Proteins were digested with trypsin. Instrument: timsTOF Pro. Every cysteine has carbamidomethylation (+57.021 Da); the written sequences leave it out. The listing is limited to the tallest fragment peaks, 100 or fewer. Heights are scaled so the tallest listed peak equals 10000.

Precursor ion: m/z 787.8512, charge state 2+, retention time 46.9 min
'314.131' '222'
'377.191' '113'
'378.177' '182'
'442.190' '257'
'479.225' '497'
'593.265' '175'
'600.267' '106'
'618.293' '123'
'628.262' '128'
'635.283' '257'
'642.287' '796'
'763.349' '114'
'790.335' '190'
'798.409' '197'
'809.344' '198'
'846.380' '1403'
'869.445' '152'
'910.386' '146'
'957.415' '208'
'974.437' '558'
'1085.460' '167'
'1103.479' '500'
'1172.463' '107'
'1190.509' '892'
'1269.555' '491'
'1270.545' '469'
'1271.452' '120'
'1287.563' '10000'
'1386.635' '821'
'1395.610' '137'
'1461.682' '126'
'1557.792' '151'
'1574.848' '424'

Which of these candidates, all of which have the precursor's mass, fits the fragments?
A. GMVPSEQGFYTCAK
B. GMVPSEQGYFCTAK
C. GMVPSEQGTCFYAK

The answer is A. Match counts for b and y ions: 9 for A, 7 for B and 6 for C.

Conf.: firm, 99%
Peaks accounted for:
y3 +CAK 378.18
y4 +T 479.23
y5 +Y 642.29
y7 +GF 846.38
y8 +Q 974.44
y9 +E 1103.48
y10 +S 1190.51
y11 +P 1287.56
y12 +V 1386.64
y8-17 957.42
y9-18 1085.46
y11-18 1269.56
y11-17 1270.55
y11-18^2+ 635.28
int. PSE 314.13
int. PSEQ 442.19